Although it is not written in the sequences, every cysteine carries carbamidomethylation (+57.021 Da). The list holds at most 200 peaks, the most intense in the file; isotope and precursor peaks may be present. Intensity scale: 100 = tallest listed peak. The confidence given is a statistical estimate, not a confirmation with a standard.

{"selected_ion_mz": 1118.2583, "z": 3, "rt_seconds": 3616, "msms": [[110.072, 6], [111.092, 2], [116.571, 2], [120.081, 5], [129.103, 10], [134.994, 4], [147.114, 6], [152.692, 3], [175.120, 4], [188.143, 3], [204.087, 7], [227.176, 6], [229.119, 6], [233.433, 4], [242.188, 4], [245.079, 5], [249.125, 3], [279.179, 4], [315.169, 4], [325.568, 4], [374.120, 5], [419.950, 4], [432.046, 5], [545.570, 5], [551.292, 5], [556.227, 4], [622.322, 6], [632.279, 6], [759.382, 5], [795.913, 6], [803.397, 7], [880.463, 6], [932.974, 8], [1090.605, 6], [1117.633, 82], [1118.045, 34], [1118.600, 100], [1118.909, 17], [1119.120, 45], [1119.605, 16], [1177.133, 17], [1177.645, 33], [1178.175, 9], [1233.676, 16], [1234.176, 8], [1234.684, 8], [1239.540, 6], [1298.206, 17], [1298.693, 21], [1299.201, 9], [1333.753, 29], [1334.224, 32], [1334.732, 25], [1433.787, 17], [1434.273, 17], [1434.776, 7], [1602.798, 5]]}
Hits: {"LDEESLAELSSLSVLRLSHNSISHIAEGAFK": "90%"}
Modified residues: none
Formula: C146H238N40O50
Calculated mass: 3351.7310 Da
Share of listed intensity explained: 19%
Backbone bonds with an ion: 8 of 30
Protein match: Leucine-rich repeats and immunoglobulin-like domains protein 1 (LRIG1, Q96JA1)
Protein positions: 322-352
Species: Homo sapiens
Precursor neutral mass: 3351.753 Da
Residues whose order the peaks leave open: L1-D2, S5-A7, S10-I25, E27-F30
Interpreted peaks:
| m/z | ion |
|---|---|
| 147.114 | y1 +K |
| 551.292 | y5 |
| 622.322 | y6 +A |
| 1177.133 | y22^2 |
| 1233.676 | y23^2 +L |
| 1298.206 | y24^2 +E |
| 1433.787 | y27^2 +SLA |
| 229.119 | b2 +LD |
| 129.103 | y1-H2O |
| 556.227 | b5-H2O |
| 315.169 | int. NSI |
| 374.120 | int. DEE |
| 110.072 | immonium H |
| 120.081 | immonium F |
| 1234.176 | y23^2 iso1 |
| 1234.684 | y23^2 iso2 |

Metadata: Species of origin: Homo sapiens. Digestion of the proteins employed trypsin. The peptide ions were fragmented by HCD.